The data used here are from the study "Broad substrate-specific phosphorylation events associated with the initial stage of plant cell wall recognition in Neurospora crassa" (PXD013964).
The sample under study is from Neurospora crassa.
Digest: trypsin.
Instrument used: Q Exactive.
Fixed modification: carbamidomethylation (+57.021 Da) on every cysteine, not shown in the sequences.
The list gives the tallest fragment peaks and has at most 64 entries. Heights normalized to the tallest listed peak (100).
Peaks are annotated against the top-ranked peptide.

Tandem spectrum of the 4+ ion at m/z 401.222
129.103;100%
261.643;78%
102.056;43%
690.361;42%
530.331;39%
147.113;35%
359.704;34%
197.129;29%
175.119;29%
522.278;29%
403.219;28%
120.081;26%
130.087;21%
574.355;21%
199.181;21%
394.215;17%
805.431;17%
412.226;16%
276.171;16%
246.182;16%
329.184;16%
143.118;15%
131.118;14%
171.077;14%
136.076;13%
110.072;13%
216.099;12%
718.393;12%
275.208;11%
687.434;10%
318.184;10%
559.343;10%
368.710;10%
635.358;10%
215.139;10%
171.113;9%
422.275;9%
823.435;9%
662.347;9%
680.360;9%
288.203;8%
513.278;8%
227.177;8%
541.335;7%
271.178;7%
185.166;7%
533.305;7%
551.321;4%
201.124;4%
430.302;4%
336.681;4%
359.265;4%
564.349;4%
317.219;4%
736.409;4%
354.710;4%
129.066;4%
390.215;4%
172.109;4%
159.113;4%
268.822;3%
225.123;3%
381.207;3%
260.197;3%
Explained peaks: y1 (147.113), y2 (275.208), y3 (422.275), y4 (551.321), y5 (680.360), y6 2+ (390.215), b4 (522.278), b4 2+ (261.643), b5 (635.358), b5 2+ (318.184), b6 (736.409), b6 2+ (368.710), b7 (823.435), b7 2+ (412.226), y1-H2O (129.103), y1-NH3 (130.087), y4-H2O (533.305), y5-H2O (662.347), y6-H2O 2+ (381.207), b6-H2O (718.393), b6-H2O 2+ (359.704), b7-H2O (805.431), b7-H2O 2+ (403.219), internal-IT-H2O (197.129), internal-IT (215.139), internal-FK (276.171), imm. E (102.056), imm. H (110.072), imm. F (120.081)
Proposed sequence: HRLDITSVEEFKK (almost certain)
Mods: none
Formula: C71H116N20O22
Monoisotopic mass: 1600.8573 Da
Share of listed intensity explained: 61%
Cleavages seen: 9 of 12
Protein: T-complex protein 1 subunit epsilon (NCU03980, Q7RXK1)
Protein positions: 269-281
Stretches of unproven order: H1-D4